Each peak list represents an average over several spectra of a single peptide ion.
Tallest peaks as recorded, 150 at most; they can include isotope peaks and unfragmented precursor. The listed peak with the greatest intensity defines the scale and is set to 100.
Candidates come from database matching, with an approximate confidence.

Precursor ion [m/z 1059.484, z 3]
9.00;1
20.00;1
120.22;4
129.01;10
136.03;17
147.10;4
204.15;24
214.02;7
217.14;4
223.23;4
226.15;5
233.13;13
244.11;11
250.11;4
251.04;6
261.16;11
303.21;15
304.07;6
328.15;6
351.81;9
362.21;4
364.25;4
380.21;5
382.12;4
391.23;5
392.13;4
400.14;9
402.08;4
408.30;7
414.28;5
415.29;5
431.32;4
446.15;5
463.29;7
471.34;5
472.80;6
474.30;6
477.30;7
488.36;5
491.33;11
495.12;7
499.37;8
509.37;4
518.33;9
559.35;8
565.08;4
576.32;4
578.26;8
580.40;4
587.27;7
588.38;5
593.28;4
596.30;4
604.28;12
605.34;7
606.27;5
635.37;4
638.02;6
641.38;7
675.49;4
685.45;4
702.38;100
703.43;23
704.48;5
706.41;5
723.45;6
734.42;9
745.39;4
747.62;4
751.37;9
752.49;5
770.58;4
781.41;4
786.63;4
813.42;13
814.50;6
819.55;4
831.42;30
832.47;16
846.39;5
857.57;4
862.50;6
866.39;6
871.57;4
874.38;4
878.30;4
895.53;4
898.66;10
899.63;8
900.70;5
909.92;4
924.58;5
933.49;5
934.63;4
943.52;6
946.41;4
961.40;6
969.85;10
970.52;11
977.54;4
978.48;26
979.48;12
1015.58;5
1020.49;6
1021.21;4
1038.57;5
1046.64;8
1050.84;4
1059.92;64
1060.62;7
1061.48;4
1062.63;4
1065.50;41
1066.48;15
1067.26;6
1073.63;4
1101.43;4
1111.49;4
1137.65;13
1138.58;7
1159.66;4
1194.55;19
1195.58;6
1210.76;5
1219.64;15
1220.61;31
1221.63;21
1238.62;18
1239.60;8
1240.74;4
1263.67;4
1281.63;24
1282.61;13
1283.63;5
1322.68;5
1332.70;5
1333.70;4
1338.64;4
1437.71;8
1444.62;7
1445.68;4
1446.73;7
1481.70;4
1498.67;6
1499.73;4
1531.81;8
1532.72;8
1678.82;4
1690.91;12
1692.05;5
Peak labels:
y(1)	147.10
y(2)	204.15
y(3)	303.21
y(4)	431.32
y(5)	518.33
y(7)	702.38
y(7)(2+)	351.81
y(8)	831.42
y(9)	978.48
y(10)	1065.50
y(11)	1194.55
y(12)	1281.63
y(13)	1444.62
y(15)	1678.82
y(17)(2+)	969.85
b(3)	214.02
b(4)	328.15
b(6)	604.28
b(7)	751.37
b(8)	866.39
b(10)	1038.57
b(11)	1137.65
b(12)	1238.62
b(14)	1498.67
y(1)-18	129.01
y(4)-17	414.28
y(8)-18	813.42
b(7)-17	734.42
b(12)-18	1220.61
b(5) or b(9)(2+)	491.33
imm. Y	136.03
y(7)+i	703.43
b(7)+i	752.49
y(8)-18+i	814.50
y(8)+i	832.47
y(9)+i	979.48
y(10)+i	1066.48
b(11)+i	1138.58
y(11)+i	1195.58
b(12)-18+i	1221.63
b(12)+i	1239.60
y(12)+i	1282.61
y(13)+i	1445.68
b(14)+i	1499.73
Candidates, best first:
- GGVNYLFDN[Deamidated]GVTPYFSYSESFEPSSQVGK, probability 99%
Modified residues: deamidation on N9
Theoretical neutral mass: 3175.4298 Da
Intensity explained: 51%
Bonds covered: 21 of 28
Protein match: Ferrichrome outer membrane transporter/phage receptor (fhuA, P06971)
Order not fixed by the main ion series: G1-V3, Y5-L6, N9-G10, P13-Y14, F15-S16, P23-S24

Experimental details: Sample origin: Escherichia coli. Fragmentation type: HCD. Fragments were measured at unit resolution, so match them within 0.5 m/z.